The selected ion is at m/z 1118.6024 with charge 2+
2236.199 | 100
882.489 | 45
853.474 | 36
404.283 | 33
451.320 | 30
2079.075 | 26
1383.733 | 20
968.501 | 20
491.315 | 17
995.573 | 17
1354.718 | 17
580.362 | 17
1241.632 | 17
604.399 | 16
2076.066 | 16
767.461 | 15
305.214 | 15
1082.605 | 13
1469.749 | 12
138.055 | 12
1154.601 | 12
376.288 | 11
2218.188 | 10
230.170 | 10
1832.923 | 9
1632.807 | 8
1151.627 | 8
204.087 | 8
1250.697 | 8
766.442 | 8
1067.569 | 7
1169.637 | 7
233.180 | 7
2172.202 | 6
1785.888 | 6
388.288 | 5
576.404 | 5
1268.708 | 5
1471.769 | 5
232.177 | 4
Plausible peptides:
#1 [TMTpro]-VSLYDLSSVDSWEK[TMTpro]: confident
Mods: a TMTpro tag on the N-terminus and a TMTpro tag on K14 | Precursor mass error: -0.8 ppm | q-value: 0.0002 | Measured neutral mass: 2235.190 Da | Order not fixed by the main ion series: none
Interpreted peaks:
305.214,intact tag
376.288,a(1)
404.283,b(1)
451.320,y(1)
491.315,b(2)
576.404,a(3)
580.362,y(2)
604.399,b(3)
766.442,y(3)
767.461,b(4)
853.474,y(4)
882.489,b(5)
968.501,y(5)
995.573,b(6)
1067.569,y(6)
1082.605,b(7)
1151.627,b(8)-H2O
1154.601,y(7)
1169.637,b(8)
1241.632,y(8)
1250.697,b(9)-H2O
1268.708,b(9)
1354.718,y(9)
1383.733,b(10)
1469.749,y(10)
1632.807,y(11)
1785.888,b(13)
1832.923,y(13)
2236.199,parent

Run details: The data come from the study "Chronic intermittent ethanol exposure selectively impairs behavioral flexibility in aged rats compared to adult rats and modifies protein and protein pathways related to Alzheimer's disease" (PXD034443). The sample was prepared from Rattus norvegicus. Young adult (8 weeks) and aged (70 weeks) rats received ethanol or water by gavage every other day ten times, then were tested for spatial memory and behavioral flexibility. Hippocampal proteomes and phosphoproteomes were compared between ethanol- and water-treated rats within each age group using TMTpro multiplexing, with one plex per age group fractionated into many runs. The sample: material: hippocampus; time: aged (70 weeks old at start); tmt mix: ethanol gavage and water gavage rats; fraction: 17. The enzyme used for digestion was trypsin. MS/MS acquired on Q Exactive HF.